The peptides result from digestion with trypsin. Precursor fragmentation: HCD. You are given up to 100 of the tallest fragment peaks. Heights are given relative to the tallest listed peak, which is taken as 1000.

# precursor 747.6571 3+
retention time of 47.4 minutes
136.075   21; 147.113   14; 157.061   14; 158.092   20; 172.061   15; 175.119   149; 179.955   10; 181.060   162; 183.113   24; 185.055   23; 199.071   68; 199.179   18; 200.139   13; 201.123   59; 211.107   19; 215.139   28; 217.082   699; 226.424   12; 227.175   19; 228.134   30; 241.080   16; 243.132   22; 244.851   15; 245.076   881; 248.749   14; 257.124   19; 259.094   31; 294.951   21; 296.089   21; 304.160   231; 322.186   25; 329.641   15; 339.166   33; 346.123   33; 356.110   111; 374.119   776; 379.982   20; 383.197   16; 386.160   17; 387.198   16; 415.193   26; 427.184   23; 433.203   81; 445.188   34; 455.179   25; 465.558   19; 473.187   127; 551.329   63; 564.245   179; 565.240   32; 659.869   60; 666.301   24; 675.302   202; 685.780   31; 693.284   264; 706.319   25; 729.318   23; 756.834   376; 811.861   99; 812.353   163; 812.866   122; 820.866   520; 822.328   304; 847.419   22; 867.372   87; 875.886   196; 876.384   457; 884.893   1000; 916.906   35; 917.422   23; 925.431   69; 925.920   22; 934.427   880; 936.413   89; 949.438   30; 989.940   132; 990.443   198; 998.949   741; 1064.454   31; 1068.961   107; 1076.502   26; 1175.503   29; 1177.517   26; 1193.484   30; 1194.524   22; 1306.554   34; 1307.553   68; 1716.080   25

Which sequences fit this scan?
DEEVQQYREQ(deam)LEEMEER
Posterior probability: 0.99

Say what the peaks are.
175.119 -> y(1), 304.160 -> y(2), 433.203 -> y(3), 564.245 -> y(4), 693.284 -> y(5), 822.328 -> y(6), 1064.454 -> y(8), 675.302 -> y(10)^2+, 756.834 -> y(11)^2+, 820.866 -> y(12)^2+, 884.893 -> y(13)^2+, 934.427 -> y(14)^2+, 998.949 -> y(15)^2+, 245.076 -> b(2), 374.119 -> b(3), 473.187 -> b(4), 1177.517 -> b(9), 1306.554 -> b(10), 158.092 -> y(1)-17, 415.193 -> y(3)-18, 666.301 -> y(10)-18^2+, 811.861 -> y(12)-18^2+, 812.353 -> y(12)-17^2+, 875.886 -> y(13)-18^2+, 876.384 -> y(13)-17^2+, 925.920 -> y(14)-17^2+, 989.940 -> y(15)-18^2+, 990.443 -> y(15)-17^2+, 356.110 -> b(3)-18, 455.179 -> b(4)-18, 217.082 -> a(2), 346.123 -> a(3), 200.139 -> internal VQ-28, 215.139 -> internal Q(deam)L-28, 228.134 -> internal VQ, 241.080 -> internal EE-18, 243.132 -> internal Q(deam)L, 257.124 -> internal QQ, 259.094 -> internal EE, 136.075 -> imm. Y

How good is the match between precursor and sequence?
Calculation gives m/z 747.6586, hence an error of -2.0 ppm.